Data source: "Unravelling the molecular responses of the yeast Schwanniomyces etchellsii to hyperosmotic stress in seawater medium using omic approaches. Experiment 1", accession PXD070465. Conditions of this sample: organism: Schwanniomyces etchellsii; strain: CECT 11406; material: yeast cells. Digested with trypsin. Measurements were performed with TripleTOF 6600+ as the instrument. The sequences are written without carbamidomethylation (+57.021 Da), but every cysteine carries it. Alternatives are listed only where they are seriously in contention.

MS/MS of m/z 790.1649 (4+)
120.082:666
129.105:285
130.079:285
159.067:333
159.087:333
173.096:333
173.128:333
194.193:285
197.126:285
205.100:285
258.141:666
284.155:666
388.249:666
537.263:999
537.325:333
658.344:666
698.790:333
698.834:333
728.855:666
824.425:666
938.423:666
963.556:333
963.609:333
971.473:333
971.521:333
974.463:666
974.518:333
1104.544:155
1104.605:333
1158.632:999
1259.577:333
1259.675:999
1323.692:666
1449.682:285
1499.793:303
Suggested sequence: LPLVGGHEGAGEVVAIGENVTGWELGDLAGIK (60%)
Fragment matches:
* 388.249 = y4
* 1158.632 = y11
* 1259.675 = y12
* 971.521 = y19++
* 658.344 = b14++
* 1499.793 = b16
* 258.141 = int. VTG